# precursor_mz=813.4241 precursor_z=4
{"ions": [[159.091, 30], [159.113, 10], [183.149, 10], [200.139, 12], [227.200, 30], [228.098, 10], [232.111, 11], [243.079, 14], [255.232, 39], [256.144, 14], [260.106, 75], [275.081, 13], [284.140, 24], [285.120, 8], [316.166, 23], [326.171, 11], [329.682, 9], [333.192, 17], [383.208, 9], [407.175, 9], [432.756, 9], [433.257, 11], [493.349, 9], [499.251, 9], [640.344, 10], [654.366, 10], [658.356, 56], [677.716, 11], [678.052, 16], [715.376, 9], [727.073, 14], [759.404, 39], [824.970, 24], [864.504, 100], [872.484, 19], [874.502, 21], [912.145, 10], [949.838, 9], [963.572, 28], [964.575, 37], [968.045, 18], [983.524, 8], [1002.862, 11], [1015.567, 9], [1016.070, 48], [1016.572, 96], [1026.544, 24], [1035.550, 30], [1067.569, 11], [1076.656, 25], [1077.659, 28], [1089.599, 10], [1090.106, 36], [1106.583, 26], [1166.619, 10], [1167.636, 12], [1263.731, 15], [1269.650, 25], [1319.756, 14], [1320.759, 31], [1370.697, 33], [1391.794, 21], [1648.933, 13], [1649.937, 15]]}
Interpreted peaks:
| m/z | ion |
|---|---|
| 333.192 | y2 +WK |
| 658.356 | y5 +PDL |
| 329.682 | y5^2 |
| 759.404 | y6 +T |
| 872.484 | y7 +L |
| 1035.550 | y8 +Y |
| 1106.583 | y9 +A |
| 1269.650 | y10 +Y |
| 1370.697 | y11 +T |
| 912.145 | y24^3 |
| 949.838 | y25^3 +L |
| 983.524 | y26^3 +T |
| 316.166 | y2-NH3 |
| 640.344 | y5-H2O |
| 228.098 | b3-H2O |
| 285.120 | b4-H2O |
| 499.251 | b6-H2O |
| 326.171 | internal-PDL |
| 159.091 | imm W |
Putative IDs:
- GSTGTLGNFAK(+57.02)ATYAAIAKTYAYLTPDLWK - less likely, 15%
- GSTGTLGNFAKATYAAIAK(+57.02)TYAYLTPDLWK - less likely, 15%
The fragments leave the site open.

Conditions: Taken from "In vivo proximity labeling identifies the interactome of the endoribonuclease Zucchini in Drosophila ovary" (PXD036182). This sample is of Drosophila melanogaster origin. Experimental condition: material: ovary; genotype: transgenic Zucchini-TurboID; treatment: bait: Zucchini-TurboID; extract: streptavidin-enriched biotinylated peptides. Digestion of the proteins employed trypsin. Measured on Orbitrap Eclipse (HCD).